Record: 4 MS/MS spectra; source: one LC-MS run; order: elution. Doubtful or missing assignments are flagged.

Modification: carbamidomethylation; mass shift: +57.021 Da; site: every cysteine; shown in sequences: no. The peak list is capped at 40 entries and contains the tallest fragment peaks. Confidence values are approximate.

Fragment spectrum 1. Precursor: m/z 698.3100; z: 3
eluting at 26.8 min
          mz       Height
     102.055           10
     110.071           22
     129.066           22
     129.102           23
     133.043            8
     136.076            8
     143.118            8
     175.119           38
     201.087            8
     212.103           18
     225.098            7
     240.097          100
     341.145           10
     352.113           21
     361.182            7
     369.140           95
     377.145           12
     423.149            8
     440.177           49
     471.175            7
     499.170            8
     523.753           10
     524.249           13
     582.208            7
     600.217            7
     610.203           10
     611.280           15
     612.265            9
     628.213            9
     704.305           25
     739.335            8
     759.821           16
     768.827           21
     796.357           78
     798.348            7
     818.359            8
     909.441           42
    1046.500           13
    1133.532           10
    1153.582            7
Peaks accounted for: 175.119 (y1 +R); 361.182 (y3 +AD); 524.249 (y4 +Y); 611.280 (y5 +S); 739.335 (y6 +Q); 796.357 (y7 +G); 909.441 (y8 +L); 1046.500 (y9 +H); 523.753 (y9²⁺); 1133.532 (y10 +S); 704.305 (y13²⁺ +GGC); 768.827 (y14²⁺ +E); 818.359 (y15²⁺ +V); 759.821 (y14-H2O²⁺); 240.097 (b2-NH3); 369.140 (b3-NH3); 440.177 (b4-NH3); 201.087 (int EA); 225.098 (int SH); 102.055 (E immonium); 110.071 (H immonium); 133.043 (C(cam) immonium); 136.076 (Y immonium)
Peptide: QQEAVEGGCSHLGQSYADR isolated at M+1
Estimated probability: 0.90
Modified residues: only the fixed ones; Bond coverage: 12 of 18

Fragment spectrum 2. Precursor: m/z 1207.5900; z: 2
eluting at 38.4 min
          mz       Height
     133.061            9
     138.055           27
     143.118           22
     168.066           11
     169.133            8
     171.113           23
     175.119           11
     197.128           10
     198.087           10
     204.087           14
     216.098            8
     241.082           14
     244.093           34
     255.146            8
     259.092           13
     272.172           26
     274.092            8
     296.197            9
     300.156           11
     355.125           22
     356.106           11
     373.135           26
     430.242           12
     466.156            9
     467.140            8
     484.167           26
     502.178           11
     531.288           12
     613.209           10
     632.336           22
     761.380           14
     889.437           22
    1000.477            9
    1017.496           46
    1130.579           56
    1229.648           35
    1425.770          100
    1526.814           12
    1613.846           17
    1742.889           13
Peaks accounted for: 175.119 (y1 +R); 272.172 (y2 +P); 430.242 (y4 +GT); 531.288 (y5 +T); 632.336 (y6 +T); 761.380 (y7 +E); 889.437 (y8 +Q); 1017.496 (y9 +Q); 1130.579 (y10 +I); 1229.648 (y11 +V); 1425.770 (y13 +PV); 1526.814 (y14 +T); 1613.846 (y15 +S); 1742.889 (y16 +E); 171.113 (b2 +AV); 300.156 (b3 +E); 255.146 (y2-NH3); 1000.477 (y9-NH3); 143.118 (a2); 169.133 (int PV-CO); 197.128 (int PV); 216.098 (int N(+0.98)Q-CO); 241.082 (int EE-H2O); 244.093 (int N(+0.98)Q); 259.092 (int EE); 296.197 (int PVV); 355.125 (int EN(+0.98)Q-H2O); 373.135 (int EN(+0.98)Q); 502.178 (int EEN(+0.98)Q)
Peptide: AVEEN(+0.98)QESTPVVIQQETTGTPR
Estimated probability: 0.45
Also possible: AVEENQ(+0.98)ESTPVVIQQETTGTPR (prob. 0.30); AVEENQESTPVVIQQETTGTPR isolated at M+1 (prob. 0.20)

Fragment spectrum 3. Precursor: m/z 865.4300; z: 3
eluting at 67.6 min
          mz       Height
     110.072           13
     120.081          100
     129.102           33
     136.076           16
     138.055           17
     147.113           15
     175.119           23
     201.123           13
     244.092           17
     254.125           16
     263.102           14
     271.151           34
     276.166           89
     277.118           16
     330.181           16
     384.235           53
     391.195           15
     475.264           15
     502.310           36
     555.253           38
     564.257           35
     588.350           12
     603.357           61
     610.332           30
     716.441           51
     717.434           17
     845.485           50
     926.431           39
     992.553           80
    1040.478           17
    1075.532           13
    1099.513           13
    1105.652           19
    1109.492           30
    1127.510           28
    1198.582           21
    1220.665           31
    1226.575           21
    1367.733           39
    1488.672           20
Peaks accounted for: 147.113 (y1 +K); 502.310 (y5); 603.357 (y6 +T); 716.441 (y7 +L); 845.485 (y8 +E); 992.553 (y9 +F); 1220.665 (y11 +DI); 1367.733 (y12 +F); 271.151 (b2 +NR); 384.235 (b3 +I); 610.332 (b5 +PE); 926.431 (b9); 1040.478 (b10 +N); 1127.510 (b11 +S); 564.257 (b11²⁺); 1226.575 (b12 +V); 1488.672 (b14 +FD); 129.102 (y1-H2O); 254.125 (b2-NH3); 1109.492 (b11-H2O); 555.253 (b11-H2O²⁺); 1099.513 (a11); 1198.582 (a12); 263.102 (int FD); 277.118 (int FE); 120.081 (F immonium)
Peptide: NRIPESGGDNSVFDIFELTGAARK isolated at M+1
Estimated probability: 0.90
Modified residues: none; Bond coverage: 15 of 23

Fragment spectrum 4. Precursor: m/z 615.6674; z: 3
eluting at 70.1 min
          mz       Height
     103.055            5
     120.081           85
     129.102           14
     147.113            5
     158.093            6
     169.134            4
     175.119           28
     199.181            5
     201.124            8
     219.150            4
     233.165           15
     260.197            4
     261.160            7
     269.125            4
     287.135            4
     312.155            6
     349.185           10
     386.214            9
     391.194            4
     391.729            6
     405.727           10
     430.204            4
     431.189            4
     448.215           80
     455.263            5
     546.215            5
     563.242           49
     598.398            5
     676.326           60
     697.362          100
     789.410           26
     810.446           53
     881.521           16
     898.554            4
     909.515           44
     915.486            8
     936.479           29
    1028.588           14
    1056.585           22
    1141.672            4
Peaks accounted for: 175.119 (y1 +R); 391.194 (y3 +SE); 448.215 (y4 +G); 563.242 (y5 +D); 676.326 (y6 +L); 789.410 (y7 +L); 936.479 (y8 +F); 386.214 (b3 +TQR); 697.362 (b6 +PVD); 349.185 (b6²⁺); 810.446 (b7 +I); 405.727 (b7²⁺); 909.515 (b8 +V); 455.263 (b8²⁺); 1056.585 (b9 +F); 158.093 (y1-NH3); 287.135 (y2-NH3); 430.204 (y4-H2O); 431.189 (y4-NH3); 546.215 (y5-NH3); 881.521 (a8); 1028.588 (a9); 233.165 (int FL-CO); 261.160 (int FL); 312.155 (int PVD); 120.081 (F immonium)
Peptide: TQRPVDIVFLLDGSER
Estimated probability: 0.99
Modified residues: none; Bond coverage: 10 of 15

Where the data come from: Origin (species): Homo sapiens. Supernatant proteins of IL-1beta-stimulated fibroblasts digested for bottom-up data-dependent LC-MS/MS on a Q Exactive Orbitrap; MaxQuant label-free quantification. Conditions of this sample: material: cell culture supernatant; extract: secreted protein fraction; treatment: interleukin 1-beta; method: data-dependent LC-MS/MS, Q Exactive, label-free. Fragmented by HCD.